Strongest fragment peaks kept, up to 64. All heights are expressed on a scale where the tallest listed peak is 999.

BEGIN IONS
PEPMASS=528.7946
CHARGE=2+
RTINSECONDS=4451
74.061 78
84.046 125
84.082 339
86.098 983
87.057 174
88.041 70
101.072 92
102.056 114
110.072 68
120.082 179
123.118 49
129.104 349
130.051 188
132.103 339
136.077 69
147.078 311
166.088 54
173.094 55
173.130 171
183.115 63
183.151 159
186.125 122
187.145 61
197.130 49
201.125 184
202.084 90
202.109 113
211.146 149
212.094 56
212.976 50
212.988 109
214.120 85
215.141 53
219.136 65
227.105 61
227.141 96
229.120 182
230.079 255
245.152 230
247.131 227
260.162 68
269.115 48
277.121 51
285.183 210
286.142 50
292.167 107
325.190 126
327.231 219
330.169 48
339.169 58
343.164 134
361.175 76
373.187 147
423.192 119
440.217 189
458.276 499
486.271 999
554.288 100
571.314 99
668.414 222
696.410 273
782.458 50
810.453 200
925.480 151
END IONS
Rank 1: RESIPLNDL
P(correct): 99%
Mods: none; Mass error: +12.8 ppm; Explained intensity: 54%; Bond coverage: 6 of 8; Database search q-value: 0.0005; Protein: TBC domain-containing protein kinase-like protein (TBCK, Q8TEA7); Measured neutral mass: 1055.575 Da
Interpreted peaks: 84.046 imm E-H2O, 86.098 imm L/I, 87.057 imm N, 88.041 imm D, 102.056 imm E, 132.103 y1, 229.120 y2-H2O, 247.131 y2, 292.167 b5^2+, 325.190 int. PLN, 330.169 int. ESI, 343.164 y3-H2O, 361.175 y3, 373.187 b3, 440.217 int. PLND, 458.276 a4, 486.271 b4, 554.288 y5-NH3, 571.314 y5, 668.414 a6, 696.410 b6, 782.458 a7, 810.453 b7, 925.480 b8

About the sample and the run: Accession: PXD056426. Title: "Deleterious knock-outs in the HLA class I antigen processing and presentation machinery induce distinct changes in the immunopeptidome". Derived from Homo sapiens. The sample: strain: HAP1; material: cultured cells; extract: HLA class I immunopeptides (W6/32 immunoprecipitation). Which protease was used? None; the peptides were measured undigested. Acquisition details: instrument Q Exactive HF, fragmentation HCD.